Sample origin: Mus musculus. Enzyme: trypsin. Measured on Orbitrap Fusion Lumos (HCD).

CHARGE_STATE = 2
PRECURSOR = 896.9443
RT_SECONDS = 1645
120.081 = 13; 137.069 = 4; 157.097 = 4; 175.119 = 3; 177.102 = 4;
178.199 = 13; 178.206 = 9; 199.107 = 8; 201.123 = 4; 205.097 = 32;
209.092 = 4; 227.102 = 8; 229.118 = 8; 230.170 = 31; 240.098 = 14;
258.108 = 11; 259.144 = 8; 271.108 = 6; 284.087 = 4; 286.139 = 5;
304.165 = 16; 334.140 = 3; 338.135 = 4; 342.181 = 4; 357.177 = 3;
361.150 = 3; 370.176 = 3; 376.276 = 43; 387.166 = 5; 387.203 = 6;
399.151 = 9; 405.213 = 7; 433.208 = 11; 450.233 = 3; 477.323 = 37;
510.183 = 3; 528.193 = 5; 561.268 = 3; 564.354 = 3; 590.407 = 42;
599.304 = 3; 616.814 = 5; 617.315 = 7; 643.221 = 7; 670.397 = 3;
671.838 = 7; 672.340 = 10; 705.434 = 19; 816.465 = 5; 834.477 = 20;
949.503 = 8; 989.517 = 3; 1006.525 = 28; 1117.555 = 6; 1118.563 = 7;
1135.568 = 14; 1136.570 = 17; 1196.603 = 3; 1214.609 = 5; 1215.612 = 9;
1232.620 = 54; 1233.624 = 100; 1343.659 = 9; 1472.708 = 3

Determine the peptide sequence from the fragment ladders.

Since the precursor at m/z 896.9443 has charge 2+, its neutral mass is 1791.874 Da.

y ladder from the C-terminus, baseline water + proton = 19.018:
y1 376.276: +357.258 = K(+229.16)
y2 477.323: +101.047 = T
y3 590.407: +113.084 = L/I
y4 705.434: +115.027 = D
y5 834.477: +129.043 = E
y6 949.503: +115.026 = D
y7 1006.525: +57.022 = G
y8 1135.568: +129.043 = E
y9 1232.620: +97.052 = P
Remaining mass between the last y ion and MH+: 560.26 = a gap of unknown composition

The b-ion series, read from the N-terminus, with a start of 1.007 (one proton):
b2 205.097: +204.090 = tentatively F + G, order unknown
b3 304.165: +99.068 = V
b4 433.208: +129.043 = E
b5 561.268: +128.060 = Q

What the steps support is {204.090}VEQPEGDEDLTK(+229.16); they leave the rest open. Read L as L or I.

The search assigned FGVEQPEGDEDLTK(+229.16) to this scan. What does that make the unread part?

- FG: calculated 204.090, observed 204.090
The whole peptide comes to 1791.873 Da, against 1791.874 measured.

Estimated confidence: 99%
Annotated peaks: 1232.620: y9 | 376.276: y1 | 590.407: y3 | 477.323: y2 | 205.097: b2 | 230.170: cleaved tag | 1006.525: y7 | 834.477: y5 | 705.434: y4 | 1136.570: y8 isotope | 304.165: b3 | 240.098: int. EQ-H2O | 1135.568: y8 | 120.081: imm. F | 258.108: int. EQ | 433.208: b4 | 672.340: y10-H2O++ isotope | 399.151: int. PEGD | 1343.659: y10-NH3 | 949.503: y6 | 199.107: int. PE-CO | 229.118: int. VE | 227.102: int. PE | 617.315: y9++ isotope | 671.838: y10-H2O++ | 405.213: a4 | 643.221: int. PEGDED | 1118.563: y8-H2O isotope | 1117.555: y8-H2O | 1214.609: y9-H2O | 816.465: y5-H2O | 286.139: int. GVE | 616.814: y9++ | 528.193: int. PEGDE | 157.097: int. GV | 177.102: a2 | 209.092: int. PE-H2O | 201.123: int. VE-CO | 1472.708: y11-NH3 | 561.268: b5 | 357.177: int. VEQ